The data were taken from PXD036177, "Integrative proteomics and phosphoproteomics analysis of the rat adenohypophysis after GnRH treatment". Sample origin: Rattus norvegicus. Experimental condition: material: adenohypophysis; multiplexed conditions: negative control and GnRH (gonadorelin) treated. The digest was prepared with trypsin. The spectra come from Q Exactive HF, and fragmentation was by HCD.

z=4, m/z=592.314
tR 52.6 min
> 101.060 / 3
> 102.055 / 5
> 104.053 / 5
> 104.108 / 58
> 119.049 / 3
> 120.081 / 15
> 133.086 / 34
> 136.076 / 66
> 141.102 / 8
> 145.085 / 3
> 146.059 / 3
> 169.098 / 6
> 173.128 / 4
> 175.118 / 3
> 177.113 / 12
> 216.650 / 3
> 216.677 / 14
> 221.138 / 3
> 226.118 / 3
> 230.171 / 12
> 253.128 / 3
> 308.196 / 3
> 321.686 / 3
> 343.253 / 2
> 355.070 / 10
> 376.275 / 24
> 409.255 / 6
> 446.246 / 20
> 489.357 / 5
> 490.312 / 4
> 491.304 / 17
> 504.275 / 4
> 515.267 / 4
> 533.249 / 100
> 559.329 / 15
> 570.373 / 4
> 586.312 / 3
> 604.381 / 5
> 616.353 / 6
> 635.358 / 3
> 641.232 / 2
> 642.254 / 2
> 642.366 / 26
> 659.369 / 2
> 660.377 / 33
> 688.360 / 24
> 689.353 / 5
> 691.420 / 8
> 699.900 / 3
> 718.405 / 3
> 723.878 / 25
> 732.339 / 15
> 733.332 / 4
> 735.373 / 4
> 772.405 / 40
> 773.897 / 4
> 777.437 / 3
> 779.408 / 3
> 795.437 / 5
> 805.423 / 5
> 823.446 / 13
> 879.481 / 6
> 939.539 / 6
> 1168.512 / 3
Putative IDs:
1. (+229.16)-TDITYPAGFMDVISIDK(+229.16) + a sodium ion in place of a proton (+21.982 Da) (site open) (high)
Protein: Small ribosomal subunit protein eS4 (Rps4x, P62703); Position in protein: 78-94; Taxon: Rattus norvegicus
Annotated peaks: 104.05 [Imm-M]; 120.08 [Imm-F]; 136.08 [Imm-Y]; 141.10 [PA-CO internal]; 169.10 [PA internal]; 226.12 [PAG internal]; 230.17 [cleaved tag]; 376.28 [y(1)]; 446.25 [b(2)]; 491.30 [y(2)]; 559.33 [b(3)]; 586.31 [y(8)++]; 642.37 [b(4)-H2O]; 660.38 [b(4)]; 688.36 [y(10)++]; 691.42 [y(4)]; 723.88 [y(11)++]; 772.41 [y(12)++]; 805.42 [b(5)-H2O]; 823.45 [b(5)]